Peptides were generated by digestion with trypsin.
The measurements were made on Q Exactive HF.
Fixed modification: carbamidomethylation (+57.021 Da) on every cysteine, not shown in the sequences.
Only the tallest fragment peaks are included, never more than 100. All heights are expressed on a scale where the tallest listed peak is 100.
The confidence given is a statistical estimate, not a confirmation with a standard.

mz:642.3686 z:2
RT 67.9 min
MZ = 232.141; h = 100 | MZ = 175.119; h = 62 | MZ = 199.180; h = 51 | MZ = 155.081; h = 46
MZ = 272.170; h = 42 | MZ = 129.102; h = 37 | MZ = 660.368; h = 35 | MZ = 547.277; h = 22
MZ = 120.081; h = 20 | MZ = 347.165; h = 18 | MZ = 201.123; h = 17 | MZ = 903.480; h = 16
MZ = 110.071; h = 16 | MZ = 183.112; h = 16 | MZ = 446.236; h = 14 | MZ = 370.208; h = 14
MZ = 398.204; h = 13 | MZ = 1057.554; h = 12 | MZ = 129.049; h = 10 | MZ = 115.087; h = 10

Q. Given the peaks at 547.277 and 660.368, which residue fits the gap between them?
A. The observed gap, 113.091, agrees with the residue mass of leucine or isoleucine (L/I), 113.084.

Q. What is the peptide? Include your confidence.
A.
#1 LIPGSGVITVN[+0.9840]GR (prob. 99%)

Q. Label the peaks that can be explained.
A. 232.14 (y2); 175.12 (y1); 199.18 (a2); 155.08 (int. PG); 660.37 (y6); 547.28 (y5); 347.17 (y3); 201.12 (int. TV); 903.48 (y9); 183.11 (int. TV-18); 446.24 (y4); 398.20 (int. PGSGV); 1057.55 (y11)

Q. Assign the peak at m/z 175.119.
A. m/z 175.119: y1, the last residue (R), charge 1+.

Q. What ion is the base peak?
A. That peak, m/z 232.141, is y2: the last 2 residues (GR), charge 1+.

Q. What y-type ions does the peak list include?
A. y1, y2, y3, y4, y5, y6, y9 and y11.